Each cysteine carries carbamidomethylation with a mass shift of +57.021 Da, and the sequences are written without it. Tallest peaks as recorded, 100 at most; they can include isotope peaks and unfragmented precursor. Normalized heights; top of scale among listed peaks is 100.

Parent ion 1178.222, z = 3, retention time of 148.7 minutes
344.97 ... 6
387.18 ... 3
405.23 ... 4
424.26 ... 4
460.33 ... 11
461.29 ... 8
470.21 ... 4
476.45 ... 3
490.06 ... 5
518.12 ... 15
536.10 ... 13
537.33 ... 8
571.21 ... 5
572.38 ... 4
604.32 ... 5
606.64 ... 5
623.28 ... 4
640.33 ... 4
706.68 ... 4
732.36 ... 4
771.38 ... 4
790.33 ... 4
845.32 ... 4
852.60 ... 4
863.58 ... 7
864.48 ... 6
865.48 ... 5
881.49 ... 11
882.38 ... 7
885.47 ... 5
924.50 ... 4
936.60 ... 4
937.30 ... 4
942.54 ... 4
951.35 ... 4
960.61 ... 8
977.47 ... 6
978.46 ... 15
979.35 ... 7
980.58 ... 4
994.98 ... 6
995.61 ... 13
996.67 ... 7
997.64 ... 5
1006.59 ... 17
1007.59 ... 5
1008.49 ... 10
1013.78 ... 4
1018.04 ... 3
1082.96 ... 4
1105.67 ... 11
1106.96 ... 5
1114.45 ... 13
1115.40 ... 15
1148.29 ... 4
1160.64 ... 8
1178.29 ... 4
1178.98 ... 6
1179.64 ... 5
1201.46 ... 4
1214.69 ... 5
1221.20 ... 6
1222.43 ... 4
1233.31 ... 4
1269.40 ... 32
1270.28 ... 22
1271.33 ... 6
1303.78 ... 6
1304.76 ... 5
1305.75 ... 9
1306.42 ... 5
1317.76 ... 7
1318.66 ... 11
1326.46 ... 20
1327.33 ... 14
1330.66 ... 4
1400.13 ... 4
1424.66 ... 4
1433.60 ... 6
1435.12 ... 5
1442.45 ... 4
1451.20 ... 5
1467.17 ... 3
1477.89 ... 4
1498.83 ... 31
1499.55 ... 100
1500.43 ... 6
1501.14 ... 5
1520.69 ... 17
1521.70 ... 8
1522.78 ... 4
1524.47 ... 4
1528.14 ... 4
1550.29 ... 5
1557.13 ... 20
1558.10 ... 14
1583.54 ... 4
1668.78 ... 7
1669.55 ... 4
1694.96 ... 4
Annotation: y4 = 476.45, y9 = 1006.59, y10 = 1105.67, y12 = 1305.75, y15 = 1668.78, y21++ = 1115.40, y23++ = 1221.20, y24++ = 1269.40, y28++ = 1499.55, y29++ = 1557.13, b5 = 536.10, b8 = 881.49, b9 = 995.61, b14 = 1520.69, b21++ = 1114.45, b5-H2O = 518.12, b9-H2O = 977.47, b9-NH3 = 978.46, b26-H2O++ or y25++ = 1326.46, b8 isotope = 882.38, b9-NH3 isotope = 979.35, b9 isotope = 996.67, y9 isotope = 1007.59
Interpretation: MGTMDPTFNPVITDDSAAFSEQ[+0.9840]AVAAMEKELSK
Assignment confidence: low, 40%
Also possible: MGTMDPTFN[+0.9840]PVITDDSAAFSEQAVAAMEKELSK (very low, 25%); MGTMDPTFNPVITDDSAAFSEQAVAAMEKELSK picked at isotope +1 (very low, 10%)
Precursor neutral mass: 3531.644 Da

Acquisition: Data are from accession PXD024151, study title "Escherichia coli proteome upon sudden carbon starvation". Organism of origin: Escherichia coli. Conditions of this sample: material: cells. Digest: trypsin. For these measurements the instrument was LTQ Orbitrap Elite and fragmentation was done by CID. Low-resolution MS/MS; allow 0.5 m/z on fragment masses.